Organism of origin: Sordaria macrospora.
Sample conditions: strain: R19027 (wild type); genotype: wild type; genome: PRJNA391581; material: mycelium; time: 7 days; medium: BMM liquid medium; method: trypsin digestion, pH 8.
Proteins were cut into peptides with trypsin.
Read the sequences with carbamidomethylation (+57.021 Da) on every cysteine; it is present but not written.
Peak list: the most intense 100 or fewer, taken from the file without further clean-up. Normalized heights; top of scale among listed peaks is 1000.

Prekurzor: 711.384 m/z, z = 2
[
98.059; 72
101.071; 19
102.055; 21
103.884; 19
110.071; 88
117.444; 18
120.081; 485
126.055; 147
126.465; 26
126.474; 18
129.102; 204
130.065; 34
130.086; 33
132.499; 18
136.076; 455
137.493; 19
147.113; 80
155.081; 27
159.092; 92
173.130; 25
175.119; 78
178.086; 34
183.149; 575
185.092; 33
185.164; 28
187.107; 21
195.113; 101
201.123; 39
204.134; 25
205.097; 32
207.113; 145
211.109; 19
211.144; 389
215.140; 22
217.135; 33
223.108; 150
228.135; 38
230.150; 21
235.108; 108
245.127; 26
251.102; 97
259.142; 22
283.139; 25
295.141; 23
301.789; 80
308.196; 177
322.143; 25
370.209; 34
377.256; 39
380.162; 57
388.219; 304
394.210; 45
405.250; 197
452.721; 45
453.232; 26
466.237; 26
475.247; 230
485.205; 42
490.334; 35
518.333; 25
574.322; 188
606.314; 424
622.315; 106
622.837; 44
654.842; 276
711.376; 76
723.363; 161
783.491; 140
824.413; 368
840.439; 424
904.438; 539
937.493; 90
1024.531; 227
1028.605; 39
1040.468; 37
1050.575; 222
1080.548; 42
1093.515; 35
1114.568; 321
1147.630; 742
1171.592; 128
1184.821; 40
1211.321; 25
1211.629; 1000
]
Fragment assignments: y1 +R = 175.119 | y8 = 904.438 | y8^2+ = 452.721 | y10 +PI = 1114.568 | y11 +P = 1211.629 | y11^2+ = 606.314 | y12^2+ +P = 654.842 | b2 +LP = 211.144 | b3 +P = 308.196 | b4 +P = 405.250 | b5 +I = 518.333 | y2-NH3 = 259.142 | y8-CH4SO = 840.439 | y10-CH4SO = 1050.575 | y11-CH4SO = 1147.630 | y11-CH4SO^2+ = 574.322 | a2 = 183.149 | a4 = 377.256 | a5 = 490.334
Likeliest peptide: LPPPIPGM[+15.9949]VPMTR
Estimated confidence: medium, 70%
Lower-ranked matches: LPPPIPGMVPM[+15.9949]TR, very low, 30%
Protein match: SH3 domain-containing protein (SMACR_07376, A0A8S8ZRZ9)
Protein positions: 705-717
Observed mass: 1420.753 Da